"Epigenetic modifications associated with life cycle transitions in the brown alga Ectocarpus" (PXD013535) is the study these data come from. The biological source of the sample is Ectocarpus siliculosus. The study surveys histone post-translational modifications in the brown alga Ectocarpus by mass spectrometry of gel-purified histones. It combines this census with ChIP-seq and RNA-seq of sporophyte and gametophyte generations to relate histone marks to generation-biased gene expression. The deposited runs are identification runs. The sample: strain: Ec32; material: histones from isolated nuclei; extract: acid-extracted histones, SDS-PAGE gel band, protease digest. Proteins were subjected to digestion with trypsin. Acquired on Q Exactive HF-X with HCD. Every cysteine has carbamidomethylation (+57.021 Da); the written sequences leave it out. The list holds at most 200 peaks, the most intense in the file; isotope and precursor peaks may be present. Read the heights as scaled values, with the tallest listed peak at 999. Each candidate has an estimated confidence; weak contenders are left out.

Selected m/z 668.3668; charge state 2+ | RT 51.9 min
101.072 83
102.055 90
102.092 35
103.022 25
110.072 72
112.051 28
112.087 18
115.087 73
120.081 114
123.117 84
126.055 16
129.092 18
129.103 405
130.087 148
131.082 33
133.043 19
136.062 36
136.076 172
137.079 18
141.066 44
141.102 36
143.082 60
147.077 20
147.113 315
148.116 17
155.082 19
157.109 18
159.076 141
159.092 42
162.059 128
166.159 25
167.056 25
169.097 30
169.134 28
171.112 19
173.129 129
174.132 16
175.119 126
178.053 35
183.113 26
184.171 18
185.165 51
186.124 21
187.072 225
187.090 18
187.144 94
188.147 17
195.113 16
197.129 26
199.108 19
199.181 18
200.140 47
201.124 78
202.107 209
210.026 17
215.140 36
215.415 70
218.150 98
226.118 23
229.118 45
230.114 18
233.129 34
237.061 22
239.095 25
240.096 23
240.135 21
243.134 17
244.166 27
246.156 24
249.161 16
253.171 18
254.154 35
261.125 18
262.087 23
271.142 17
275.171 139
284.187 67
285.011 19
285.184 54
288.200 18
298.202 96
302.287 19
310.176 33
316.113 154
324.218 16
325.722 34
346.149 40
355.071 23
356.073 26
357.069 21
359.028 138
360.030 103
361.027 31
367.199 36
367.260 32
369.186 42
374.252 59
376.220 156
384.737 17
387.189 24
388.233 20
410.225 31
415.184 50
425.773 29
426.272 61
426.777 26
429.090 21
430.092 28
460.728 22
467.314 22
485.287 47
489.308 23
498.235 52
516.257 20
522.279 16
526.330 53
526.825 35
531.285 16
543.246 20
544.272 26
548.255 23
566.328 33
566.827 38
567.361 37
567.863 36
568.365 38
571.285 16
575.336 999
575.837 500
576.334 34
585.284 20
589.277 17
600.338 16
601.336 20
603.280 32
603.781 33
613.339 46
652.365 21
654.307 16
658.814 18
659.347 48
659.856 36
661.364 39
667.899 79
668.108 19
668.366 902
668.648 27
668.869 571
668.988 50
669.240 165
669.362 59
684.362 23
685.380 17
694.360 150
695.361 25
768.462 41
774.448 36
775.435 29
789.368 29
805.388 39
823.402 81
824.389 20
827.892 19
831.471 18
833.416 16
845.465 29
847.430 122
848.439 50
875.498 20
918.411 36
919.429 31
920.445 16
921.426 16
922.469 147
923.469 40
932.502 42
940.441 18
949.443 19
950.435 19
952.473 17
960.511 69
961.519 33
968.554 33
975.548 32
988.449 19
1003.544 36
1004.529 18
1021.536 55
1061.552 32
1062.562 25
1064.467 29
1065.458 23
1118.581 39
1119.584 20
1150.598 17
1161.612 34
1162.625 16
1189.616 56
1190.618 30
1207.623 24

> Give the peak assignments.
147.113 y1, 218.150 y2, 275.171 y3, 376.220 y4, 489.308 y5, 652.365 y6, 575.336 y10(2+), 187.072 b2, 571.285 b5, 684.362 b6, 847.430 b7, 960.511 b8, 1061.552 b9, 531.285 b9(2+), 1118.581 b10, 1189.616 b11, 129.103 y1-18, 130.087 y1-17, 200.140 y2-18, 201.124 y2-17, 566.328 y10-18(2+), 566.827 y10-17(2+), 522.279 b9-18(2+), 159.076 a2, 668.366 precursor(2+), 230.114 internal TGA, 112.087 imm R-17, 136.076 imm Y, 137.079 imm Y+i, 148.116 y1+i, 575.837 y10(2+)+i, 576.334 y10(2+)+2i, 668.869 precursor(2+)+i, 848.439 b7+i, 961.519 b8+i, 1062.562 b9+i, 1119.584 b10+i, 1190.618 b11+i

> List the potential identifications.
ADIRDLYITGAK
Confidence: 99%
Probable second peptide in the scan: GEEVVEPVMGYK/2 at m/z 668.83, with 310.176 y2, 316.113 b3, 367.199 y3, 415.184 b4, 498.235 y4, 694.360 y6, 823.402 y7, 922.469 y8, 1021.536 y9